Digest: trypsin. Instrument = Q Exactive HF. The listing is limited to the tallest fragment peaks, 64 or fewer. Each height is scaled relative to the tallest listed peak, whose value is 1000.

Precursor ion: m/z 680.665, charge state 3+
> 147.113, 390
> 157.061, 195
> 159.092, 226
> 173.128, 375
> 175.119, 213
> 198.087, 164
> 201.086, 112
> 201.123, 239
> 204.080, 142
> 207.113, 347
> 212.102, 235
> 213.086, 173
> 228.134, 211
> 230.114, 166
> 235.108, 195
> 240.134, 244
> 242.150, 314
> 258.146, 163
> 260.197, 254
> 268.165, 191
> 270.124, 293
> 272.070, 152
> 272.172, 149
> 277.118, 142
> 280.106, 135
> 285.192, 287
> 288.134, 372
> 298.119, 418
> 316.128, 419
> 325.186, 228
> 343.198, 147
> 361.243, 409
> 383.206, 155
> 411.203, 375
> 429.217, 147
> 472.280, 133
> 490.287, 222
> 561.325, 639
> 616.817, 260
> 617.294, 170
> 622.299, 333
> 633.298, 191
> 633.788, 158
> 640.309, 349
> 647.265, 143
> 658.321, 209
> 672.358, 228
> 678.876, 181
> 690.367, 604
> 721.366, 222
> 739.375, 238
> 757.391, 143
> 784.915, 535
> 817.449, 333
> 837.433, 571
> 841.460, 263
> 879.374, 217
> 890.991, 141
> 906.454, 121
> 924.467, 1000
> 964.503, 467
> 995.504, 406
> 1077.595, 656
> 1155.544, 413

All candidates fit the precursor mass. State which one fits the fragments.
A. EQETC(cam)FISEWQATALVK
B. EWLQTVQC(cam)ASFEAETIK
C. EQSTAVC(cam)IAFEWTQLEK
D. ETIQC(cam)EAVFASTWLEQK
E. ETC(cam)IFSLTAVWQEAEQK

Answer: B

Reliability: confident
Peak assignments:
mz,ion
924.467,y(8)
561.325,y(5)
690.367,y(6)
837.433,y(7)
316.128,b(2)
298.119,b(2)-18
1155.544,y(10)
361.243,y(3)
995.504,y(9)
147.113,y(1)
411.203,b(3)-18
173.128,internal-TV-28
288.134,a(2)
640.309,b(5)-18
207.113,internal-SF-28
242.150,internal-LQ
260.197,y(2)
201.123,internal-TV
739.375,b(6)-18
212.102,internal-QT-18
325.186,internal-LQT-18
672.358,y(6)-18
159.092,immonium W
490.287,y(4)
228.134,internal-VQ
658.321,b(5)
235.108,internal-SF
633.298,y(11)-18^2
230.114,internal-QT
633.788,y(11)-17^2
429.217,b(3)
343.198,internal-LQT
757.391,b(6)
277.118,internal-FE
472.280,y(4)-18
906.454,y(8)-18
201.086,internal-EA